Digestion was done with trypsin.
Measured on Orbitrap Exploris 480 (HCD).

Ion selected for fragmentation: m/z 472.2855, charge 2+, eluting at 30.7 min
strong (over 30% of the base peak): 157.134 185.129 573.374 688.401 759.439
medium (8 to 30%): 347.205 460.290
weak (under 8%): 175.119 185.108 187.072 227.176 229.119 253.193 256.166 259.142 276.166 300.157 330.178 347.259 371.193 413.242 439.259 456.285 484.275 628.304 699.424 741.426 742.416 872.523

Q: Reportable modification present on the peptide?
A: None to report.

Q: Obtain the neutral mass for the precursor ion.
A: Using (m/z − 1.00728) × 2, the mass is 942.556 Da.

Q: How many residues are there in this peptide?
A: Residue count: 9.

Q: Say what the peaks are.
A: y7 (759.44), a2 (157.13), b2 (185.13), y6 (688.40), y5 (573.37), y4 (460.29), y3 (347.21), int. LAD (300.16), b4 (371.19), y1 (175.12), b3 (256.17), int. LADL (413.24), y7-H2O (741.43), b5 (484.28), a5 (456.29), y8 (872.52), y3-NH3 (330.18), y7-NH3 (742.42), int. AD (187.07), int. LL (227.18), int. DL (229.12)

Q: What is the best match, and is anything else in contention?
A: ALADLLTAR (0.98)